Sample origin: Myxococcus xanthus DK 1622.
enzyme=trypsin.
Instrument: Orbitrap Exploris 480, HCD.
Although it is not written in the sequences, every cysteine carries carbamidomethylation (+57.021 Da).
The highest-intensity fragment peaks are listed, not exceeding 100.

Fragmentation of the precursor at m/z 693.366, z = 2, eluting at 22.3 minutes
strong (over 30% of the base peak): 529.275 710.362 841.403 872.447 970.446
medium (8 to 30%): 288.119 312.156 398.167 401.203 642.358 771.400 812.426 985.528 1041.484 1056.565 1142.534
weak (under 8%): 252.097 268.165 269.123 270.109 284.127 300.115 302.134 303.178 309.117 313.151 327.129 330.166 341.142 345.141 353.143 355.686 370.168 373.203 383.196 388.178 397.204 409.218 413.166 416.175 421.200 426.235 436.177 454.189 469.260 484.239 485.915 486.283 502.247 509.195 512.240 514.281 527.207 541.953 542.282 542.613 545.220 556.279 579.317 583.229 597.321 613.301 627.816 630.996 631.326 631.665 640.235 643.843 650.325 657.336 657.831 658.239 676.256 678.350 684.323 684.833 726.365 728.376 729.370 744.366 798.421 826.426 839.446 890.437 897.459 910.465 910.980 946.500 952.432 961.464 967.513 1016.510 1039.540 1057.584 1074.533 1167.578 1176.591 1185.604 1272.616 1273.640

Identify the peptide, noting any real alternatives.
LSEALTELPEQR [0.99]

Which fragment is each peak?
872.447 is y7+ | 529.275 is y4+ | 985.528 is y8+ | 642.358 is y5+ | 771.400 is y6+ | 401.203 is b4+ | 288.119 is int(SEA) | 1056.565 is y9+ | 312.156 is b3-H2O+ | 1185.604 is y10+ | 303.178 is y2+ | 270.109 is int(SEA-H2O) | 330.166 is b3+ | 383.196 is b4-H2O+ | 726.365 is b7-H2O+ | 514.281 is b5+ | 512.240 is y4-NH3+ | 627.816 is y11-H2O++ | 597.321 is b6-H2O+ | 1039.540 is y9-NH3+ | 839.446 is b8-H2O+ | 967.513 is y8-H2O+

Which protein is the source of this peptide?
PilO (pilO, Q306N4), residues 81 to 92.

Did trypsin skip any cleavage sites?
No missed sites.

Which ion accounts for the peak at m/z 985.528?
Peak m/z 985.528 -> y8+: the last 8 residues (LTELPEQR), charge 1+.

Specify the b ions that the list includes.
b3, b4 and b5.